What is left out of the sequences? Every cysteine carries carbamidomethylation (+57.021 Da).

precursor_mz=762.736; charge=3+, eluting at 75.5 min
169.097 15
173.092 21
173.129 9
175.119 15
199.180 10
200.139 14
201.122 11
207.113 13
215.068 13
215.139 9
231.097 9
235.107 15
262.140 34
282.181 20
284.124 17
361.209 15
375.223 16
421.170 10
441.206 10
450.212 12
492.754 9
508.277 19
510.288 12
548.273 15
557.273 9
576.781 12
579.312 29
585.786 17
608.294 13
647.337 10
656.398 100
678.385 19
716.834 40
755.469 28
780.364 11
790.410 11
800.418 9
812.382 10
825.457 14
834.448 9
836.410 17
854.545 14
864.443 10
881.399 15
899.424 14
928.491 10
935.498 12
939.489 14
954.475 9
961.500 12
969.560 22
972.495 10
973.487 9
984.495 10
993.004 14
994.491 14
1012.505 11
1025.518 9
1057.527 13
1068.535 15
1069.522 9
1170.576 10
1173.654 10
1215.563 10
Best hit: AYVHHGFSLTGFDVVPAIIDK
Est. probability: 99%
Molecular formula: C108H160N26O29
Theoretical neutral mass: 2285.1845 Da
Explained intensity: 55%
Taxon: Ectocarpus siliculosus
Stretches of unproven order: A1-Y2, V3-H5, G6-F7, A17-I18, D20-K21
Peak labels: internal-PA = 169.097 | internal-SL-CO = 173.129 | internal-SL = 201.122 | a2 = 207.113 | internal-LT = 215.139 | b2 = 235.107 | y2 = 262.140 | internal-PAI = 282.181 | y3 = 375.223 | internal-TGFD = 421.170 | b8-H2O^2+ = 441.206 | b8^2+ = 450.212 | b10-H2O^2+ = 548.273 | b10^2+ = 557.273 | b11-H2O^2+ = 576.781 | b11^2+ = 585.786 | b5 = 608.294 | y6 = 656.398 | b13^2+ = 716.834 | y7 = 755.469 | b7 = 812.382 | y8 = 854.545 | b16^2+ = 864.443 | b8-H2O = 881.399 | b8 = 899.424 | y9 = 969.560 | b9-H2O = 994.491 | b9 = 1012.505 | b11 = 1170.576 | y11 = 1173.654

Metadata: Source species: Ectocarpus siliculosus. The sample: strain: Ec32; material: histones from isolated nuclei; extract: acid-extracted histones, SDS-PAGE gel band, protease digest. The proteins had been digested by trypsin. Instrument = Q Exactive HF-X; fragmentation = HCD.